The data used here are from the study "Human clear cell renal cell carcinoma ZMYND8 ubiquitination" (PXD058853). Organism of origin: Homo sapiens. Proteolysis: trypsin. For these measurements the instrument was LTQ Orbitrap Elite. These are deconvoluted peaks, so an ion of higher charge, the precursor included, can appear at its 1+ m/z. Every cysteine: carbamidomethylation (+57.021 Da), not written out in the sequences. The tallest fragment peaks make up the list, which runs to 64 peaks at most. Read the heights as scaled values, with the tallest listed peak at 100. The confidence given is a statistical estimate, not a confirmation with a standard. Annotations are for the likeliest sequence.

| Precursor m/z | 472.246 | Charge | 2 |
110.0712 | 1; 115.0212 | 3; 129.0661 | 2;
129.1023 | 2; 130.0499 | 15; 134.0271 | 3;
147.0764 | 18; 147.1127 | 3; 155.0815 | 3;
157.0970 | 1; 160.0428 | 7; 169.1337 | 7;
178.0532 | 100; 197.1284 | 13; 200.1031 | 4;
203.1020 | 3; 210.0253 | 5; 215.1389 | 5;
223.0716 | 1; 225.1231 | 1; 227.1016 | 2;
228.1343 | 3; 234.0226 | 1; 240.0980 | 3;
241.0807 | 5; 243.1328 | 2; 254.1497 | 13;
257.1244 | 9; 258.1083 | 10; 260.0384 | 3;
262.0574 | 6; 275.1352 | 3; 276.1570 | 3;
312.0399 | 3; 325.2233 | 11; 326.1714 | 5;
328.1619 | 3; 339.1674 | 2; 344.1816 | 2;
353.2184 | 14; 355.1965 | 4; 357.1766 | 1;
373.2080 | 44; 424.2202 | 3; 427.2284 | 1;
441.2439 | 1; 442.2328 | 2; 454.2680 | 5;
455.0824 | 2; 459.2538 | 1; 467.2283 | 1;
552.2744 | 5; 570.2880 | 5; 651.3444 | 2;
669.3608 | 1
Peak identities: 147.0764 y1; 275.1352 y2; 243.1328 b2; 442.2328 b4; 570.2880 b5; 669.3608 b6; 129.0661 y1-18; 130.0499 y1-17; 257.1244 y2-18; 258.1083 y2-17; 357.1766 y3-17; 225.1231 b2-18; 424.2202 b4-18; 552.2744 b5-18; 651.3444 b6-18; 215.1389 a2
Possible sequences:
#1 ELAQQVQQ (99%)
Modifications: none; Calculated mass: 942.4771 Da; Bond coverage: 5 of 7; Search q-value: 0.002